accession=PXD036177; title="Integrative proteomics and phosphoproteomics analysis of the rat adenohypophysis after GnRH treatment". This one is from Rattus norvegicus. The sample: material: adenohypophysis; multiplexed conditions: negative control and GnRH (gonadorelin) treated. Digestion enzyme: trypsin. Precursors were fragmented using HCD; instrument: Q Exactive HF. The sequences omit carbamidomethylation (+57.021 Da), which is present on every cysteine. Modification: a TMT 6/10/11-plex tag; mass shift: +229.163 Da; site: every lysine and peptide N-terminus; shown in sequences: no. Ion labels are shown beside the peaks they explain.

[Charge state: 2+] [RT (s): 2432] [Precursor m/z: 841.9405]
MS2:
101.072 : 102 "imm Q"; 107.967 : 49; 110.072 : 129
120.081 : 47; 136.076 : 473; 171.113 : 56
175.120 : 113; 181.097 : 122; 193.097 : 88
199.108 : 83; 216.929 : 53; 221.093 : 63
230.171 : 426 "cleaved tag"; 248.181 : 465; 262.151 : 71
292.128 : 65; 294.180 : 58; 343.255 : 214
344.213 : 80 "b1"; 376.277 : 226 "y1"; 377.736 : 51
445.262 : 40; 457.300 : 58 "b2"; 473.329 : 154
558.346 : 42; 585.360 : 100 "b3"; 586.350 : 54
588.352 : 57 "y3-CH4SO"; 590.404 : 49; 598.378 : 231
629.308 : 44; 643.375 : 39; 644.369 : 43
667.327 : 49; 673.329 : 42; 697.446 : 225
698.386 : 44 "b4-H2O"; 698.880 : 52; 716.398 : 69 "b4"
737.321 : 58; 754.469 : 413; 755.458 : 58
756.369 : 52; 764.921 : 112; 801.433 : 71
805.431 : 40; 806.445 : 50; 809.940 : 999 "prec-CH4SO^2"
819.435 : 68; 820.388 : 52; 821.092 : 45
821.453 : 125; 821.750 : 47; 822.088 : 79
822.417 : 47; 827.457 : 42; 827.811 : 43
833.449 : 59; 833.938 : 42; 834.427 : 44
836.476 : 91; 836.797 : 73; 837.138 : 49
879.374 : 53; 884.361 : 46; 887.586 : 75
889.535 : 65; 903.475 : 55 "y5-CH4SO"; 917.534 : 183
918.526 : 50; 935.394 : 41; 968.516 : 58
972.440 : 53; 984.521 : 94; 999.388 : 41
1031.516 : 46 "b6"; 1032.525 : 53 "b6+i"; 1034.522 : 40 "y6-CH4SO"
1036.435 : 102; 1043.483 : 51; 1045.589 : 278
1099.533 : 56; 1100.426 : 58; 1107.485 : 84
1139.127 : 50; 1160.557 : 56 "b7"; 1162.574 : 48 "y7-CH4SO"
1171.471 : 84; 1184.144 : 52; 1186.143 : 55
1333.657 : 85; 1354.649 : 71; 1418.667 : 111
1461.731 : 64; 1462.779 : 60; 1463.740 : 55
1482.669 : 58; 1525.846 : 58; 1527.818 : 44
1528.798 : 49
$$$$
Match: NLQMWEEM[Oxidation]K (90%)
Modifications: oxidation on M8
Chemical formula: C68[13C]8H121N15[15N]2O21S2
Calculated mass: 1681.8573 Da
Precursor error: +5.4 ppm
Bond coverage: 7 of 8
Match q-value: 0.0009
Order not fixed by the main ion series: W5-E6